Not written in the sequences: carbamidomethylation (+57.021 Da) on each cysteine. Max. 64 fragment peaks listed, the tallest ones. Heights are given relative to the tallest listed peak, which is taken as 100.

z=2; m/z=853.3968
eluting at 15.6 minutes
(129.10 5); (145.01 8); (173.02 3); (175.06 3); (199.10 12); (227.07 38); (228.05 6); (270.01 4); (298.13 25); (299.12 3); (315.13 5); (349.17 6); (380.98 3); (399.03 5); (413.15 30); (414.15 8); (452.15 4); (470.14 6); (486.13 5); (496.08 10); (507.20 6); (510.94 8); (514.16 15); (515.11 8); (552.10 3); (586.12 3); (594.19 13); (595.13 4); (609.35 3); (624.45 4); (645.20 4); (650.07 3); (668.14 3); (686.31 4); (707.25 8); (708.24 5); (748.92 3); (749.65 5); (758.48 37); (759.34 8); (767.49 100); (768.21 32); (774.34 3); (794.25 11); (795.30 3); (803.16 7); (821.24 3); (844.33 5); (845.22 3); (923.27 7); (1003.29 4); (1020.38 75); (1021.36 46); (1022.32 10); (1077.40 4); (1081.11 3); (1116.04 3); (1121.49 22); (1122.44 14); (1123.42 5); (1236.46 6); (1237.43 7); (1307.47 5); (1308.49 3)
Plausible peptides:
1. TAPEADTPESLSSASSR [99%]
Formula: C68H112N20O31; Precursor error: -0.7 ppm; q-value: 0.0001; Precursor neutral mass: 1704.779 Da; Residues whose order the peaks leave open: T1-A2, S13-A14
Peak identities: 145.01 -> a2, 173.02 -> b2, 175.06 -> y1, 270.01 -> b3, 349.17 -> y3, 380.98 -> b4-H2O, 399.03 -> b4, 452.15 -> b5-H2O, 470.14 -> b5, 507.20 -> y5, 510.94 -> y10 2+, 594.19 -> y6, 595.13 -> y6 isotope, 668.14 -> b7-H2O, 686.31 -> b7, 707.25 -> y7, 708.24 -> y7 isotope, 758.48 -> y15-H2O 2+, 767.49 -> y15 2+, 794.25 -> y8, 795.30 -> y8 isotope, 844.33 -> precursor-H2O 2+, 923.27 -> y9, 1003.29 -> y10-NH3, 1020.38 -> y10, 1021.36 -> y10 isotope, 1121.49 -> y11, 1122.44 -> y11 isotope, 1236.46 -> y12, 1307.47 -> y13, 1308.49 -> y13 isotope

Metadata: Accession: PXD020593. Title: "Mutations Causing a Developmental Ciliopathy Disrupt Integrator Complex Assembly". Species in the dataset: Drosophila melanogaster and Homo sapiens. Sample conditions: strain: S2. Protein digestion was performed with trypsin. Data were collected on Orbitrap Fusion. Fragment m/z values are accurate only to about 0.5.